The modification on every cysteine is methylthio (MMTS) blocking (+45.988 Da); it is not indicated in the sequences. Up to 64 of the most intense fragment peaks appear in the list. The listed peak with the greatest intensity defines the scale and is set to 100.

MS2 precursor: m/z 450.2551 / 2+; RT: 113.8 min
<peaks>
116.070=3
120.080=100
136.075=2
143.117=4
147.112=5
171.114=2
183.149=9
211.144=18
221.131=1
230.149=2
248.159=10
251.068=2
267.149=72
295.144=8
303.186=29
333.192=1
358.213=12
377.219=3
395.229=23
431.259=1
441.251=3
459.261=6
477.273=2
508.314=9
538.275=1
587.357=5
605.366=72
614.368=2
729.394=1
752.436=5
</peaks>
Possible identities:
  FFPLFTK, 99%
Mods: none
Elemental formula: C48H66N8O9
Mass error: +0.4 ppm
Explained intensity: 94%
Precursor neutral mass: 898.496 Da
Stretches of unproven order: none
Fragment assignments: Imm-F = 120.080 | y1 = 147.112 | int. PL-CO = 183.149 | int. PL = 211.144 | y2-H2O = 230.149 | y2 = 248.159 | a2 = 267.149 | b2 = 295.144 | y5++ = 303.186 | int. FPL = 358.213 | y3-H2O = 377.219 | y3 = 395.229 | parent-H2O++ = 441.251 | int. PLFT = 459.261 | y4 = 508.314 | y5-H2O = 587.357 | y5 = 605.366 | y6 = 752.436

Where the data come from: Sample source (organism): Heligmosomoides polygyrus bakeri. Sample details: material: excretory-secretory products; time: L4 stage (6 days post infection). Digestion enzyme: trypsin. Instrument of acquisition: LTQ Orbitrap Elite.